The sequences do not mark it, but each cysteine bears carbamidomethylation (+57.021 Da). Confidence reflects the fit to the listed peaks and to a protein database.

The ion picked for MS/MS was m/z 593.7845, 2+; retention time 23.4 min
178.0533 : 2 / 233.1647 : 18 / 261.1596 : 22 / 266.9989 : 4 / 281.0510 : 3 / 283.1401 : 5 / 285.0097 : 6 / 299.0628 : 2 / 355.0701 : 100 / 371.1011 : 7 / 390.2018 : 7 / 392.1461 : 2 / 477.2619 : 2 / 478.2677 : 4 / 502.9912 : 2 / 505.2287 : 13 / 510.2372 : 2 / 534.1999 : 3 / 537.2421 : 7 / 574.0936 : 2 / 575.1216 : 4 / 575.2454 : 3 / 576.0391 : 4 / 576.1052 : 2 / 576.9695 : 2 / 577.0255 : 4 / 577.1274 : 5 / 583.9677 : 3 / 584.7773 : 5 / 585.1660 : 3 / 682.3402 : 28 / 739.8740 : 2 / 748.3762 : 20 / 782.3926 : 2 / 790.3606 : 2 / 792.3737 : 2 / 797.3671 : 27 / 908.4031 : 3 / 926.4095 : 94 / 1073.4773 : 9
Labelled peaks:
| m/z | ion |
|---|---|
| 926.4095 | y(8) |
| 682.3402 | y(6) |
| 797.3671 | y(7) |
| 261.1596 | b(2) |
| 233.1647 | a(2) |
| 505.2287 | b(4) |
| 1073.4773 | y(9) |
| 537.2421 | y(9)²⁺ |
| 390.2018 | b(3) |
| 584.7773 | p-H2O²⁺ |
| 908.4031 | y(8)-H2O |
| 392.1461 | int(FED) |
| 790.3606 | b(7) |
Plausible peptides:
1. IFEDPSTSYK: 99%
Mods: none
Calculated monoisotopic mass: 1185.5554 Da
Mass error: -0.8 ppm
Explained intensity: 54%
Bonds covered: 5 of 9
Source protein: Guanylate kinase (gmk, P65219)
Species: Staphylococcus aureus
Measured neutral mass: 1185.554 Da
Order not shown by the fragments: P5-T7, S8-K10

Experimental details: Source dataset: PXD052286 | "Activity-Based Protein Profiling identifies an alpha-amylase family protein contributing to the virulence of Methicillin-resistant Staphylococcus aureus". The sample originates from Staphylococcus aureus. Live cells labelled with biotinylated probes (2 µM) or DMSO, lysed in RIPA, streptavidin enrichment, on-bead trypsin digestion, C18 cleanup; nanoLC C18 60 min gradient, Orbitrap Exploris 480 DDA Top20; Proteome Discoverer 2.5. Enzymatic digestion was performed using trypsin. Frag. method: CID.